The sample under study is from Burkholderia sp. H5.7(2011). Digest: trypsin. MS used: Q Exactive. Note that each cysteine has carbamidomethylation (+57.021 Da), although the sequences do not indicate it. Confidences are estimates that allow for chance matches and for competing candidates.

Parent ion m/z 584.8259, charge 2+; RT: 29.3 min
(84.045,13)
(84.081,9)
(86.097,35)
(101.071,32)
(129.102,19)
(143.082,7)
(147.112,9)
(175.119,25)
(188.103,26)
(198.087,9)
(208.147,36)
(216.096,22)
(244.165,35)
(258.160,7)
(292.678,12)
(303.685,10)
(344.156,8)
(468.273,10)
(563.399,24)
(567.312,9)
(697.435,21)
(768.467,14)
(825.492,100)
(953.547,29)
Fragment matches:
y(1): 175.119
y(6)²⁺: 292.678
y(7): 697.435
y(8): 768.467
y(9): 825.492
y(10): 953.547
b(2): 216.096
b(3): 344.156
b(2)-H2O: 198.087
a(2): 188.103
immonium Q-NH3: 84.045
immonium L/I: 86.097
immonium Q: 101.071
Call: NTQGAIPAGALR, 0.99
Modified residues: none; Monoisotopic mass: 1167.6360 Da; Mass error: +1.0 ppm; Matched intensity: 67%; Measured neutral mass: 1167.637 Da